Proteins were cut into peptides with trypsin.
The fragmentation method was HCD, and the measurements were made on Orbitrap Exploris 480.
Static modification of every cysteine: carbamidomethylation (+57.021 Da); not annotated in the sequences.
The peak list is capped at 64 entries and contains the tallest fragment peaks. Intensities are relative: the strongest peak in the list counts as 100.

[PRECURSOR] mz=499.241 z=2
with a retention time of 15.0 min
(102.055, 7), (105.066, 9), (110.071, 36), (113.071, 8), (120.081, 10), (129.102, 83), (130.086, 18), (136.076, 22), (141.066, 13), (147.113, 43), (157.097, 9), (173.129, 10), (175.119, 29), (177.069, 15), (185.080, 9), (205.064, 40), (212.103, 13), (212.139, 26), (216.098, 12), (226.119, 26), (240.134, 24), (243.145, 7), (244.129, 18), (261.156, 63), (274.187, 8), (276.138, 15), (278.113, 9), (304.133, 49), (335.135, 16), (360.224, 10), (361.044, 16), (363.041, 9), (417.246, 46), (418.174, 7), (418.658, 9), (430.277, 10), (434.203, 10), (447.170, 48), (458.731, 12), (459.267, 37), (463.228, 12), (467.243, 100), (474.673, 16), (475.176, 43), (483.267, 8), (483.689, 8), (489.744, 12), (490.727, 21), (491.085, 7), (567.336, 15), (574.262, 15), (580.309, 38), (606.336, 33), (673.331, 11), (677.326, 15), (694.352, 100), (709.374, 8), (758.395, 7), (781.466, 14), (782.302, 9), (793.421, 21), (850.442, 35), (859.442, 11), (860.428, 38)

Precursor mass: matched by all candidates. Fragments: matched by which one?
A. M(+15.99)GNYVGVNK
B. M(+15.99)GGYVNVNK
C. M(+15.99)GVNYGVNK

The answer is M(+15.99)GVNYGVNK, option C.

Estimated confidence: 0.99
Assigned peaks:
ion	m/z
y1-H2O	129.10
y1-NH3	130.09
imm. Y	136.08
b2-CH4SO	141.07
y1	147.11
a2	177.07
b2	205.06
b3-CH4SO	240.13
y2-H2O	243.15
y2-NH3	244.13
y2	261.16
a3	276.14
b3	304.13
internal-NYG	335.14
y3	360.22
y4	417.25
b4	418.17
internal-GVNY	434.20
prec-CH4SO²⁺	467.24
prec-NH3²⁺	490.73
b6-CH4SO	574.26
y5	580.31
b7-CH4SO	673.33
y6-NH3	677.33
y6	694.35
y7	793.42
y8	850.44